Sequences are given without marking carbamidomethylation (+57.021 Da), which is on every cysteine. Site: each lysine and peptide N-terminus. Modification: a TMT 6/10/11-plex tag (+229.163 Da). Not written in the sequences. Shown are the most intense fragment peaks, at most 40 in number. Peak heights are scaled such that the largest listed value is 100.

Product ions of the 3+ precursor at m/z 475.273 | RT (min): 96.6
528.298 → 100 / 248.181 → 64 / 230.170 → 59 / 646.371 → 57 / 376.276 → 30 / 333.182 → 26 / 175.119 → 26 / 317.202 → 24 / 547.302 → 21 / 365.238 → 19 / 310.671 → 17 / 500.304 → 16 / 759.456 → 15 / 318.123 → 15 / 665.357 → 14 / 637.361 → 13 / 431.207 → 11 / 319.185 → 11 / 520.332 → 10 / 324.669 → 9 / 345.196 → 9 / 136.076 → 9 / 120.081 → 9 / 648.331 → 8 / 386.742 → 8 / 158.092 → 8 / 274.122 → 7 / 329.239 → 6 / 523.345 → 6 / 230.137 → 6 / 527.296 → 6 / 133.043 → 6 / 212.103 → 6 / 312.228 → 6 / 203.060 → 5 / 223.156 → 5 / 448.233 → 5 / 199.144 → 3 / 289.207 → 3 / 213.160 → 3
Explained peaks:
- b3, 528.298
- intact tag, 230.170
- y5, 646.371
- b4^2, 333.182
- y1, 175.119
- b1, 317.202
- y4, 547.302
- a3, 500.304
- y6, 759.456
- y2-NH3, 318.123
- b4, 665.357
- a4, 637.361
- y3-NH3, 431.207
- b4-NH3^2, 324.669
- b4-NH3, 648.331
- y1-NH3, 158.092
- internal LC, 274.122
- immonium C(cam), 133.043
- internal PN, 212.103
- internal IVV, 312.228
- y3, 448.233
- internal VV, 199.144
- a1, 289.207
- internal IV, 213.160
Sequence: SPNHIVVLCR [99%]
Mods: only the fixed ones
Calculated mass: 1422.7968 Da
Share of listed intensity explained: 68%
Bond coverage: 7 of 9
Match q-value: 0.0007
Source protein: Peroxisomal carnitine O-octanoyltransferase (CROT, Q9UKG9)
Residues: 188-197
Precursor neutral mass: 1422.797 Da
Residues the ladder does not order: P2-N3, L8-C9

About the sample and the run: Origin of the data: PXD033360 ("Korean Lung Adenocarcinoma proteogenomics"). Organism: Homo sapiens. Cryo-pulverized tissue lysed in 8 M urea, reduced, alkylated, LysC/trypsin digested, TMT 10-plex labelled, high-pH reversed-phase fractionated (24 fractions), nanoLC C18 50 cm, 180 min gradient, Q Exactive DDA HCD. Sample details: material: lung tissue; clinical group: never-smoker lung adenocarcinoma without EGFR or ALK alteration; extract: tryptic peptides, high-pH reversed-phase fraction, global proteome; fraction: 3. Digest: trypsin. Mass spectrometer: Q Exactive. Fragmentation method: HCD.